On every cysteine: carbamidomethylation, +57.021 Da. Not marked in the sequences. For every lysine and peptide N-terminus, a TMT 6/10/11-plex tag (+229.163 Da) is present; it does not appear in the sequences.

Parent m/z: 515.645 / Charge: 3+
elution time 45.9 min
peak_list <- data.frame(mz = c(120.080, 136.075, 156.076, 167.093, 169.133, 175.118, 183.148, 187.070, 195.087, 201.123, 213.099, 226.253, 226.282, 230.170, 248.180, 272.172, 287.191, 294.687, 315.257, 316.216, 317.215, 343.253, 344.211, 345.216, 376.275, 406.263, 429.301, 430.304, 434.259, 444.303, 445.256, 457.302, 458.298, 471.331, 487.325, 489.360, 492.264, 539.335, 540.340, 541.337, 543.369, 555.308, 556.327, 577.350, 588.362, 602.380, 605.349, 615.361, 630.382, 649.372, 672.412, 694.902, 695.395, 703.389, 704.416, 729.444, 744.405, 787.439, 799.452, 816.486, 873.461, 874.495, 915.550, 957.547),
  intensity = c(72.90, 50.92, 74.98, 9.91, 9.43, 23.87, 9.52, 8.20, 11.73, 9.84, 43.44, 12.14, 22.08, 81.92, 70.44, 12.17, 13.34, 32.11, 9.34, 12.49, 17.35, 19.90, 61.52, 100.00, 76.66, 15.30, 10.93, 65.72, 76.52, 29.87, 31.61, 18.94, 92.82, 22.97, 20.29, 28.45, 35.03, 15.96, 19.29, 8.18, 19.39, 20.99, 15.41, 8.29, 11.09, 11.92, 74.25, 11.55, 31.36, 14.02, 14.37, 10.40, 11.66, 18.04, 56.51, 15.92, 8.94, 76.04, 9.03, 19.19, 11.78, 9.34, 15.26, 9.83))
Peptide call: GFPVNPNTLK (confidence 0.98)
Mods: only the fixed ones | Molecular formula: C66[13C]8H119N15[15N]2O18 | Intensity explained: 25% | Backbone bonds with an ion: 5 of 9 | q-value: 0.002 | Taxon: Homo sapiens | Precursor neutral mass: 1543.913 Da | Residues the ladder does not order: P3-V4, N5-T8
Annotation: imm F at 120.080 | tag ion at 230.170 | b1 at 287.191 | y4-NH3^2 at 344.211 | y1 at 376.275 | a2 at 406.263 | b2 at 434.259 | y2 at 489.360 | b4 at 630.382 | y6 at 915.550

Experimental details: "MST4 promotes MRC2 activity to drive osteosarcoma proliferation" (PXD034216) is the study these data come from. Source organism: Homo sapiens. The sample: strain: SaOS-2; material: osteosarcoma cells; tmt mix: MST4 overexpression and empty vector control, three replicates each. For digestion, trypsin was used. The instrument in this experiment was Orbitrap Fusion; ions were fragmented by HCD.